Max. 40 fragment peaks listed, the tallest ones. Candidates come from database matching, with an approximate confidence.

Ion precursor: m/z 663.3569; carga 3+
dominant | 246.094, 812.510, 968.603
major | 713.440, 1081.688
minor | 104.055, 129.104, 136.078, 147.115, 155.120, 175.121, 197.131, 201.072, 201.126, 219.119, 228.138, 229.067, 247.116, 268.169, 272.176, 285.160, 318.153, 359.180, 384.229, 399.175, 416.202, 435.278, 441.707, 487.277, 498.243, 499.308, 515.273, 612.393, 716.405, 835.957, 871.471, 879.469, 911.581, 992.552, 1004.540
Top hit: M(ox)VAPVLDEISEELGDKVK
Est. probability: 60%
Neutral mass: 1987.049 Da
Fragment matches:
* 104.055 = imm(M)
* 129.104 = y1-H2O
* 147.115 = y1
* 219.119 = a2
* 247.116 = b2
* 318.153 = b3
* 835.957 = y15 2+
* 871.471 = y16 2+
* 1004.540 = y9
Probably mixed in: MNLGVVTLNLPR (2+, m/z 663.89): y1 175.121, b2 246.094, y2 272.176, b3 359.180, b4 416.202, y4 499.308, b5 515.273, y5 612.393, y6 713.440, y7 812.510, y8 911.581, y9 968.603, y10 1081.688

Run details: Sample conditions: material: bacterial cells; medium: meat simulation medium; time: exponential growth phase. Digestion was done with trypsin. Tandem mass spectra were obtained on Q Exactive HF-X by means of HCD fragmentation.